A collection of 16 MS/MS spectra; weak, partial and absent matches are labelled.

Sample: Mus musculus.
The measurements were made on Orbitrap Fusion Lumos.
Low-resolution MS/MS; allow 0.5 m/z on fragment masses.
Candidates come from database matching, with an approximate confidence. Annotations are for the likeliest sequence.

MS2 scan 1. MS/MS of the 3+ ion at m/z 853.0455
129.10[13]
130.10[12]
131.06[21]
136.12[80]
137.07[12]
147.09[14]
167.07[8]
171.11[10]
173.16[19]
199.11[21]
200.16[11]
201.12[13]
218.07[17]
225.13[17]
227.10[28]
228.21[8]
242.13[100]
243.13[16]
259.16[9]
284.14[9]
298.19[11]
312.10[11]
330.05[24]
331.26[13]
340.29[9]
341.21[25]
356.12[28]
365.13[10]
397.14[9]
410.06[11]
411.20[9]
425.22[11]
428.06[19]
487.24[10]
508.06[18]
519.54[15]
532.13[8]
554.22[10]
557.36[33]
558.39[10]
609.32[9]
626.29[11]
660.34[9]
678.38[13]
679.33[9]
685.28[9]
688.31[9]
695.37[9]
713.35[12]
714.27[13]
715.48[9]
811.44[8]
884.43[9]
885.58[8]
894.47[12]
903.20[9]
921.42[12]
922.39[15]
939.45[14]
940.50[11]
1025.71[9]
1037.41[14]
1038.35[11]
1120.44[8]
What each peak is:
147.09 y(1)+
218.07 y(2)+
331.26 y(3)+
557.36 y(5)+
811.44 y(7)+
1037.41 y(9)+
242.13 b(2)+
341.21 b(3)+
894.47 b(8)+
129.10 y(1)-H2O+
201.12 y(2)-NH3+
626.29 y(6)-H3PO4+
713.35 y(7)-H3PO4+
922.39 y(8)-H2O+
939.45 y(9)-H3PO4+
1120.44 y(10)-H3PO4+
225.13 b(2)-NH3+
558.39 y(5)+ 13C
1038.35 y(9)+ 13C
Rank 1: LQVPTPEEMSNLT(+79.97)PESS(+79.97)PELAK
Assignment confidence: strong
Also possible: LQVPTPEEMSNLT(+79.97)PES(+79.97)SPELAK [very weak]
Formula: C103H171N25O44P2S
Calculated monoisotopic mass: 2556.1108 Da
Cleavages seen: 9 of 21

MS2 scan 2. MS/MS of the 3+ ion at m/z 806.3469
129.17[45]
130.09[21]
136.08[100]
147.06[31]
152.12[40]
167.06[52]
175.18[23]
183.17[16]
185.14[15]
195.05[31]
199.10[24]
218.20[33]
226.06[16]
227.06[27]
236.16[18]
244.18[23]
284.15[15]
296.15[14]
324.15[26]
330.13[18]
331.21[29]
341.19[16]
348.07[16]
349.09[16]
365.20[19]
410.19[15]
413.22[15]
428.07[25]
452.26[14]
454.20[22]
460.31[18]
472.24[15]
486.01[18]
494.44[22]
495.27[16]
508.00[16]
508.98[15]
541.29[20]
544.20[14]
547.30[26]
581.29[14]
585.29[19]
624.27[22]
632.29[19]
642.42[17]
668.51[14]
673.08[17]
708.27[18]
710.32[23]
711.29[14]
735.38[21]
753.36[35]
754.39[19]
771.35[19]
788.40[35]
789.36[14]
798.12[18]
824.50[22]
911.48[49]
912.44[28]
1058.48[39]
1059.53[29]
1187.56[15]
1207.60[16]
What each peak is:
147.06 y(1)+
218.20 y(2)+
331.21 y(3)+
460.31 y(4)+
547.30 y(5)+
710.32 y(6)+
824.50 y(7)+
911.48 y(8)+
1058.48 y(9)+
1187.56 y(10)+
472.24 b(4)+
129.17 y(1)-H2O+
341.19 b(3)-H2O+
454.20 b(4)-H2O+
541.29 b(5)-H3PO4+
642.42 b(6)-H3PO4+
771.35 b(7)-H3PO4+
788.40 b(13)-H2O++
136.08 immonium Y
711.29 y(6)+ 13C
912.44 y(8)+ 13C
1059.53 y(9)+ 13C
Rank 1: ETKLS(+79.97)TEPS(+79.97)PEFSNYSEIAK
Assignment confidence: weak
Also possible: ETKLST(+79.97)EPS(+79.97)PEFSNYSEIAK [very weak]; ET(+79.97)KLSTEPS(+79.97)PEFSNYSEIAK [very weak]

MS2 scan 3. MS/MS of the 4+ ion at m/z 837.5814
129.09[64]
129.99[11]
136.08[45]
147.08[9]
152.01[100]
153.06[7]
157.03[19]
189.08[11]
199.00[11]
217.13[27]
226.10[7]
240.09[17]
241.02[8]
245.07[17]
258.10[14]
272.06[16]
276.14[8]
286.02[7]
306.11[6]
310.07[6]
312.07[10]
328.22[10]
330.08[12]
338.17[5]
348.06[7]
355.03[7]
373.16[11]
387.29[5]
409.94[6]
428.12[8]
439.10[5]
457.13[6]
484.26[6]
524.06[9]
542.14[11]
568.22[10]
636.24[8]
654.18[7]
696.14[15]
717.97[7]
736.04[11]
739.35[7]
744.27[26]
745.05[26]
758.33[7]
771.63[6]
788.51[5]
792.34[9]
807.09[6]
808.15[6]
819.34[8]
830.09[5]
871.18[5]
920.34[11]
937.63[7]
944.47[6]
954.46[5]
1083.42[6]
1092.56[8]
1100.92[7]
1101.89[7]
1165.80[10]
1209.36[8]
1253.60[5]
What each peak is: no ion series assigned
Rank 1: no peptide assigned

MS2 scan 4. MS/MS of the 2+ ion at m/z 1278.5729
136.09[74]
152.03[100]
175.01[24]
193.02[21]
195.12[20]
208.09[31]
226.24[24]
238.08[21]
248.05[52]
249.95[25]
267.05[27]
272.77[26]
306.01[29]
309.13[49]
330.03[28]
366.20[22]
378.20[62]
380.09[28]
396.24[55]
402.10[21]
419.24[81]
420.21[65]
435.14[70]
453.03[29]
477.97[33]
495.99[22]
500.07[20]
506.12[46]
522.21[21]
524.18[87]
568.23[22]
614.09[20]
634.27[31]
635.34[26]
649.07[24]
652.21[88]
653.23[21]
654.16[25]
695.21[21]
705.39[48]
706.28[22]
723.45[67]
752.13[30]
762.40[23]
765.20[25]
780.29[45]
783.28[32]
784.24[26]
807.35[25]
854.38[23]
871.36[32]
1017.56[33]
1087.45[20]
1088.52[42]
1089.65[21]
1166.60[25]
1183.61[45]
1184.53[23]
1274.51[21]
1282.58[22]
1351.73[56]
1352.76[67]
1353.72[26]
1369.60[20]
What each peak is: no ion series assigned
Rank 1: not identified

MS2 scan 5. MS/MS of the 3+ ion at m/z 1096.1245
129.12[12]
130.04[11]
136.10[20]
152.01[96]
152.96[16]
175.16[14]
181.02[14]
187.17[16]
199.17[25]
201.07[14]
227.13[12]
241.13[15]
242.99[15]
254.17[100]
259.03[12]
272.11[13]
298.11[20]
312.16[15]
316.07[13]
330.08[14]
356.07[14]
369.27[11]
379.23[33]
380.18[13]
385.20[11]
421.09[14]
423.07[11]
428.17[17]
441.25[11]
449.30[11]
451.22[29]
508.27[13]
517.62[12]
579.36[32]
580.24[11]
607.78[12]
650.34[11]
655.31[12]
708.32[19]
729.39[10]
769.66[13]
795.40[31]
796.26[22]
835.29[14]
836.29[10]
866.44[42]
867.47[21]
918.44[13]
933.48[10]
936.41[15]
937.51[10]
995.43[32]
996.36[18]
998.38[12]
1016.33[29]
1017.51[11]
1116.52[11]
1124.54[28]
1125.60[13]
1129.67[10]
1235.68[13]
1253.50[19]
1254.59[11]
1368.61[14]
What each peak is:
175.16 y(1)+
379.23 y(3)+
508.27 y(4)+
579.36 y(5)+
708.32 y(6)+
795.40 y(7)+
866.44 y(8)+
995.43 y(9)+
1124.54 y(10)+
1253.50 y(11)+
1368.61 y(12)+
254.17 b(2)+
933.48 b(9)+
451.22 b(5)-H3PO4+
936.41 b(10)-H3PO4+
129.12 a(1)+
517.62 b(11)-H3PO4++ or b(10)++
580.24 y(5)+ 13C
867.47 y(8)+ 13C
937.51 b(10)-H3PO4+ 13C
996.36 y(9)+ 13C
1125.60 y(10)+ 13C
1254.59 y(11)+ 13C
Rank 1: RPGAS(+79.97)PTGETPTIEEGEEDEEEASEAEGFR
Assignment confidence: strong
Formula: C131H201N36O61P
Calculated monoisotopic mass: 3285.3470 Da
Cleavages seen: 13 of 29

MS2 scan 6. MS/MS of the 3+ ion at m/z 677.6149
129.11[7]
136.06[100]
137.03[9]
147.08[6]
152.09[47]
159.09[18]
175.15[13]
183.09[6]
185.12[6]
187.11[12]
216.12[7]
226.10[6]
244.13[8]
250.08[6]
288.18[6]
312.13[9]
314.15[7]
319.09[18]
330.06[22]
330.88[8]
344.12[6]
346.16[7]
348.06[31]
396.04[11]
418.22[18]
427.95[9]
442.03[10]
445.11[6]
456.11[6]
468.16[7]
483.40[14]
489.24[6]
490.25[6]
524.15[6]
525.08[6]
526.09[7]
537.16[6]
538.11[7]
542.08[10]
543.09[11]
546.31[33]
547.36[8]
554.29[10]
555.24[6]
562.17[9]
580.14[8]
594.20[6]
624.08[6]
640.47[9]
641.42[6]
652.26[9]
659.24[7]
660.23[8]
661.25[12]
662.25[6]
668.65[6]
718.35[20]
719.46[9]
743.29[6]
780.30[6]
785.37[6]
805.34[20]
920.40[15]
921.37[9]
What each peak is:
175.15 y(1)+
319.09 y(3)+
418.22 y(4)+
489.24 y(5)+
546.31 y(6)+
661.25 y(7)+
718.35 y(8)+
805.34 y(9)+
920.40 y(10)+
187.11 b(2)+
743.29 b(15)++
244.13 y(2)-H2O+
483.40 b(10)-H2O++
159.09 a(2)+
547.36 y(6)+ 13C
662.25 y(7)+ 13C
719.46 y(8)+ 13C
921.37 y(10)+ 13C
Rank 1: SVST(+79.97)PSEAGSQDSGDGAVGSR
Assignment confidence: very weak
Also possible: SVSTPS(+79.97)EAGSQDSGDGAVGSR [very weak]; SVSTPSEAGS(+79.97)QDSGDGAVGSR [very weak]; SVS(+79.97)TPSEAGSQDSGDGAVGSR [very weak]

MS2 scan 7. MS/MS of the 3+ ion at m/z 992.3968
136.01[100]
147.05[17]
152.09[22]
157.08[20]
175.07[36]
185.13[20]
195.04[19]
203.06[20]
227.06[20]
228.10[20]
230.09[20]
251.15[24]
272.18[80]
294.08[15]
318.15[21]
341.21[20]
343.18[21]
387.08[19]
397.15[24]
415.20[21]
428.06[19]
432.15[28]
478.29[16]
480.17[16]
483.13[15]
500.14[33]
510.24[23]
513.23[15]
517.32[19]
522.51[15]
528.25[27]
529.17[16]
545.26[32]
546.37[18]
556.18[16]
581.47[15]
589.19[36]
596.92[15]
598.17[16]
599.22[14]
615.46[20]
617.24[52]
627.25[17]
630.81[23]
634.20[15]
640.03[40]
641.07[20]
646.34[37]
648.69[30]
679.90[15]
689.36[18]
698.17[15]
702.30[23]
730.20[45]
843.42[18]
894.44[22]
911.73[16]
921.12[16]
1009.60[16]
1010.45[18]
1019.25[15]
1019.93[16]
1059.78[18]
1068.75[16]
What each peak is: no ion series assigned
Rank 1: not identified

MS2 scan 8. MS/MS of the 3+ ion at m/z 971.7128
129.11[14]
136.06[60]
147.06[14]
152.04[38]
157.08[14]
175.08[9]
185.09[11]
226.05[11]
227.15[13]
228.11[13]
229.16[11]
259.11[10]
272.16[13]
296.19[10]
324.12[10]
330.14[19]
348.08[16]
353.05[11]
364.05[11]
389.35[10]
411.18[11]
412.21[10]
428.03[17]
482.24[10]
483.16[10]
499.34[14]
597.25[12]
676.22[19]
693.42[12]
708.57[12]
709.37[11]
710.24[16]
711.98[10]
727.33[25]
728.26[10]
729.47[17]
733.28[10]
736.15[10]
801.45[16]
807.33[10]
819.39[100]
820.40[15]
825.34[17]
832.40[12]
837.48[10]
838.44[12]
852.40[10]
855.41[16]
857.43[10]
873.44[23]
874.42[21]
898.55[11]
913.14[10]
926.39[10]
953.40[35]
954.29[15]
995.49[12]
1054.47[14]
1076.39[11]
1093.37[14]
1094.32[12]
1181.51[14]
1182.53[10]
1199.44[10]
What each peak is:
147.06 y(1)+
676.22 y(6)+
852.40 y(15)++
482.24 b(4)+
597.25 b(5)+
710.24 b(6)+
825.34 b(7)+
953.40 b(8)+
259.11 y(2)-NH3+
1076.39 y(10)-H3PO4+
727.33 b(7)-H3PO4+
807.33 b(7)-H2O+
855.41 b(8)-H3PO4+
926.39 b(9)-H3PO4+
1199.44 b(12)-H3PO4+
129.11 a(1)+ or y(1)-H2O+
1093.37 b(10)-H2O+ or y(20)-H2O++
728.26 b(7)-H3PO4+ 13C
954.29 b(8)+ 13C
Rank 1: RAS(+79.97)SDLDQASVSPSEEDSES(+79.97)PSESEK
Assignment confidence: weak
Also possible: RASS(+79.97)DLDQASVSPSEEDSES(+79.97)PSESEK [very weak]; RAS(+79.97)SDLDQASVS(+79.97)PSEEDSESPSESEK [very weak]

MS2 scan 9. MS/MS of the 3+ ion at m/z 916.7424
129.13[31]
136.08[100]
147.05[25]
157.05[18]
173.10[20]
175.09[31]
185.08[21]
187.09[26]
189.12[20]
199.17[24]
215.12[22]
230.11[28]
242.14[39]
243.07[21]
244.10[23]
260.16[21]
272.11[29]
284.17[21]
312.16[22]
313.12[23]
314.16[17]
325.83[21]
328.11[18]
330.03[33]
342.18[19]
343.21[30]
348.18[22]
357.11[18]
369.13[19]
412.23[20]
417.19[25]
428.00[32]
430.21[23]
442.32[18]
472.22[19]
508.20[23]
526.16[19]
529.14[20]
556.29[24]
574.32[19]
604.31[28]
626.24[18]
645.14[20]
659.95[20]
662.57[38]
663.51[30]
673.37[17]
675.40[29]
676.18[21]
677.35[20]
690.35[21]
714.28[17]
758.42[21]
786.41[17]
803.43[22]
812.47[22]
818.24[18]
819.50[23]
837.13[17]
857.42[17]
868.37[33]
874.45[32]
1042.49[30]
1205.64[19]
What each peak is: no ion series assigned
Rank 1: no confident match

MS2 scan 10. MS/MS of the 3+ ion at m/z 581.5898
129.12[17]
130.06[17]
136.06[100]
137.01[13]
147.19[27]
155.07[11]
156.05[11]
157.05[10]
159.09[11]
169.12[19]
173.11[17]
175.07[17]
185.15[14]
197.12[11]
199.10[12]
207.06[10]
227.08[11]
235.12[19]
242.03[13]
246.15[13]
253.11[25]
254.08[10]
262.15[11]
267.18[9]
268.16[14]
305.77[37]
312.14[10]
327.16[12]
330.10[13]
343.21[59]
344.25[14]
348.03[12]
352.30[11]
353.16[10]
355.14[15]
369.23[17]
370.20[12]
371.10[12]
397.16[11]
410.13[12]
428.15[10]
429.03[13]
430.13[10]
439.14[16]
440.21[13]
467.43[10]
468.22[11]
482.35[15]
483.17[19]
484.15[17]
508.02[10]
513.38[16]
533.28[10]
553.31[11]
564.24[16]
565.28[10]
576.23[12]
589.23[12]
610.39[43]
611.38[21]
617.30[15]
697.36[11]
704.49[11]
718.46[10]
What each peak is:
147.19 y(1)+
246.15 y(2)+
343.21 y(3)+
513.38 y(5)+
610.39 y(6)+
305.77 y(6)++
697.36 y(7)+
235.12 b(2)+
129.12 y(1)-H2O+
130.06 y(1)-NH3+
589.23 b(6)-H3PO4+
611.38 y(6)+ 13C
Rank 1: FSIGS(+79.97)DEDDSPGLPVK
Assignment confidence: weak
Also possible: FSIGSDEDDS(+79.97)PGLPVK [very weak]; FS(+79.97)IGSDEDDSPGLPVK [very weak]

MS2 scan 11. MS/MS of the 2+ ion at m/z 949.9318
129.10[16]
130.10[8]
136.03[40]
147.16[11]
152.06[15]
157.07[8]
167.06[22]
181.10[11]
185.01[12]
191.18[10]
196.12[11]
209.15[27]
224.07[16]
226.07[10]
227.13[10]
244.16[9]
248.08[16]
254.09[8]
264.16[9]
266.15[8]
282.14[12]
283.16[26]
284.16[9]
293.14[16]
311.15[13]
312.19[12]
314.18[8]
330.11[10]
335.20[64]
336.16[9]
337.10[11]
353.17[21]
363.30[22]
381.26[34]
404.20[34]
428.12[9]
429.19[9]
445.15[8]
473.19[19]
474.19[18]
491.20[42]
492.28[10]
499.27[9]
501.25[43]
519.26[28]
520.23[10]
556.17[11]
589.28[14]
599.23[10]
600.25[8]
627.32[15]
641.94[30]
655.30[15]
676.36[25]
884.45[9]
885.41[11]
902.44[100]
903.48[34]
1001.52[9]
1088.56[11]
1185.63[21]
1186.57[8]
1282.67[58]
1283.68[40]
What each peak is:
147.16 y(1)+
404.20 y(4)+
589.28 y(6)+
676.36 y(7)+
902.44 y(9)+
1001.52 y(10)+
501.25 y(10)++
1088.56 y(11)+
1185.63 y(12)+
1282.67 y(13)+
641.94 y(13)++
209.15 b(2)+
266.15 b(3)+
353.17 b(4)+
129.10 y(1)-H2O+
884.45 y(9)-H2O+
191.18 b(2)-H2O+
335.20 b(4)-H2O+
519.26 b(6)-H3PO4+
599.23 b(6)-H2O+
181.10 a(2)+
248.08 b(3)-H2O+ or y(2)+
885.41 y(9)-NH3+ or y(18)-H2O++
520.23 b(6)-H3PO4+ 13C
903.48 y(9)+ 13C
1186.57 y(12)+ 13C
1283.68 y(13)+ 13C
Rank 1: (-17.03)-QPGSPS(+79.97)PPSVPESGQGVTK
Assignment confidence: moderate
Also possible: (-17.03)-QPGS(+79.97)PSPPSVPESGQGVTK [very weak]

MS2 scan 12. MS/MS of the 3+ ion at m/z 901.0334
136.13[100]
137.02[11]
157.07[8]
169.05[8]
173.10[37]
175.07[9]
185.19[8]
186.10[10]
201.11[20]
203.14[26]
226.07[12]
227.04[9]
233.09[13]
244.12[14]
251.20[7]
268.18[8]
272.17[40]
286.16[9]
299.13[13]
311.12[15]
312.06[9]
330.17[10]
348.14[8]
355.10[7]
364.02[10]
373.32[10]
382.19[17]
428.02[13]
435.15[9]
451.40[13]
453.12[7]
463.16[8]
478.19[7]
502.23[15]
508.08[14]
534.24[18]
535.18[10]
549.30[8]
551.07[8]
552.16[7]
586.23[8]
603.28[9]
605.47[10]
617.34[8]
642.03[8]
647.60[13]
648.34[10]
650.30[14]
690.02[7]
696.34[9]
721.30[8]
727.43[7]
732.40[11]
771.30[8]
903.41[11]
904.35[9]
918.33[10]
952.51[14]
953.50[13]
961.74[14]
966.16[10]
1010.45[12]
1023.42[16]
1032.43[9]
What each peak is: no ion series assigned
Rank 1: unassigned

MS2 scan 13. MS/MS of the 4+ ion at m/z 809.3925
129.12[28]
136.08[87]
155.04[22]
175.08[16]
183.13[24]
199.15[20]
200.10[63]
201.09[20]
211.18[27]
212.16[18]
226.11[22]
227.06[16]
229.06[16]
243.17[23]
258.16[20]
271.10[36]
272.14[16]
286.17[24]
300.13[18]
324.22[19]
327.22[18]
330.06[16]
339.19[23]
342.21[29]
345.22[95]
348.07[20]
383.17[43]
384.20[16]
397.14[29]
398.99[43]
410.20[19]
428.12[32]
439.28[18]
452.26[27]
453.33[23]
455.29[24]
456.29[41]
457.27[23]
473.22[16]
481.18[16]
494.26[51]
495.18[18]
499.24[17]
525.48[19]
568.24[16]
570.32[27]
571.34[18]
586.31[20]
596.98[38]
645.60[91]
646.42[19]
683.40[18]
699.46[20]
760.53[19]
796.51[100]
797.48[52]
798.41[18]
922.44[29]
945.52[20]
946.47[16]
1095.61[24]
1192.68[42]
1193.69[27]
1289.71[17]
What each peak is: no ion series assigned
Rank 1: unassigned

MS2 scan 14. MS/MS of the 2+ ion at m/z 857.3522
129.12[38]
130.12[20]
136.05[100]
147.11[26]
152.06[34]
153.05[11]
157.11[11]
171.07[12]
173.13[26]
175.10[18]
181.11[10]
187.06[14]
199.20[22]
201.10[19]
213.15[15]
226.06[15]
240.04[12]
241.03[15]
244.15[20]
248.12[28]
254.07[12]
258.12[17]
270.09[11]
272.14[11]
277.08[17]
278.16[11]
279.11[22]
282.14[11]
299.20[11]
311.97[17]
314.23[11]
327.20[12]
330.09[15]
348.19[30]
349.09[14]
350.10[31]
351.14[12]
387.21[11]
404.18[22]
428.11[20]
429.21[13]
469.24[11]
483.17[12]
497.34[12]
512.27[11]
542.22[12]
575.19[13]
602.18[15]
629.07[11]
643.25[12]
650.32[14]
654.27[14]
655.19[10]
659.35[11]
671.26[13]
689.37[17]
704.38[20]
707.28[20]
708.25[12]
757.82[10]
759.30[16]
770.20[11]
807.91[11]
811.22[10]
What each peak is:
147.11 y(1)+
248.12 y(2)+
404.18 y(4)+
201.10 b(2)+
512.27 b(5)+
129.12 y(1)-H2O+
387.21 y(4)-NH3+
689.37 y(7)-H3PO4+
270.09 b(3)-H3PO4+
350.10 b(3)-H2O+
327.20 b(4)-H3PO4+
811.22 b(8)-NH3+
173.13 a(2)+
Rank 1: SLS(+79.97)GSTNTVSS(+79.97)EGVTK
Assignment confidence: very weak
Also possible: SLS(+79.97)GSTNTVS(+79.97)SEGVTK [very weak]; SLS(+79.97)GSTNT(+79.97)VSSEGVTK [very weak]; SLSGS(+79.97)TNTVSS(+79.97)EGVTK [very weak]

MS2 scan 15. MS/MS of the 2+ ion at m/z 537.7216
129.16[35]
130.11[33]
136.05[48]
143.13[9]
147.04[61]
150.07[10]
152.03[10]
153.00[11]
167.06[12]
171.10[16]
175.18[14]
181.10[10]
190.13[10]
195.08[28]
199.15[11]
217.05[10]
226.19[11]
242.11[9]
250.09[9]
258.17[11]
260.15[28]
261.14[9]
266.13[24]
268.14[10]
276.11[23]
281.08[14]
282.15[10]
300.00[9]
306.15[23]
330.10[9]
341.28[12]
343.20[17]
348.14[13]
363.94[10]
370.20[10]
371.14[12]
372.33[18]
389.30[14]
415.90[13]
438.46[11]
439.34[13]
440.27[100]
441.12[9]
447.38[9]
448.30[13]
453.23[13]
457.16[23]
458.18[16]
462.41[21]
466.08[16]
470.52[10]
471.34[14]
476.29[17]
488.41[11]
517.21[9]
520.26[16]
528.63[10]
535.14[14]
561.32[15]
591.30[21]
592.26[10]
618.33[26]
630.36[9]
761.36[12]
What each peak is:
147.04 y(1)+
260.15 y(2)+
389.30 y(3)+
476.29 y(4)+
591.30 y(5)+
129.16 y(1)-H2O+
761.36 y(7)-H3PO4+
199.15 b(2)-NH3+
466.08 b(4)-H2O+
528.63 prec-H2O++
592.26 y(5)+ 13C
Rank 1: QSS(+79.97)TDSELK
Assignment confidence: weak
Also possible: QSST(+79.97)DSELK [very weak]; QS(+79.97)STDSELK [very weak]

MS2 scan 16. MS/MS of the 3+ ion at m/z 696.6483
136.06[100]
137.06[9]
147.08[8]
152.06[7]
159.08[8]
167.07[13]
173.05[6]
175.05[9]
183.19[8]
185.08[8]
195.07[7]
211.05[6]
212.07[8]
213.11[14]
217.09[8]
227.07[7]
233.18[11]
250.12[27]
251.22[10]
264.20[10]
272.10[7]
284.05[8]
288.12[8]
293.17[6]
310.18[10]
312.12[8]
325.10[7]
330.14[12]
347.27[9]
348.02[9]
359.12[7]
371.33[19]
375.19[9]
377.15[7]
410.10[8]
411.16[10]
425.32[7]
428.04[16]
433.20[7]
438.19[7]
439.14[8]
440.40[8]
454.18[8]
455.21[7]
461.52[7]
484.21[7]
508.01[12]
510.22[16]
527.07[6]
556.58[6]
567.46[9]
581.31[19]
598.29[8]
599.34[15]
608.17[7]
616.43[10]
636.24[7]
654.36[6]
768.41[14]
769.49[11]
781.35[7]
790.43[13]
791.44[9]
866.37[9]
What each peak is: no ion series assigned
Rank 1: no peptide assigned